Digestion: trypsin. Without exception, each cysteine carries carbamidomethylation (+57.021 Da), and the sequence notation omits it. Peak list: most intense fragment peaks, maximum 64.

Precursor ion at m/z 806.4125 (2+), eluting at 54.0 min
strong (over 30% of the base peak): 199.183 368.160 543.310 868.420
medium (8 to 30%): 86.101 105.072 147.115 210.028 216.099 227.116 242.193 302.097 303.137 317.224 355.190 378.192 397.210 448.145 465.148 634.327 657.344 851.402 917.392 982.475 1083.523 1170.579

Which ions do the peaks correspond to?
y1: 147.115
a2: 199.183
internal SQ: 216.099
y3: 317.224
internal PEGL: 397.210
y5: 543.310
y6: 657.344
y8-NH3: 851.402
y8: 868.420
y9: 982.475
y10: 1083.523
y11: 1170.579

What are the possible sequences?
LISQSTNPNNPEGLK (prob. 0.99)

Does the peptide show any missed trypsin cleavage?
No missed sites.

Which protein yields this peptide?
Putative Outer membrane protein (A0A6F8EKS1, Helicobacter pylori), residues 487 to 501 (not unique: other genes encoding it, 1).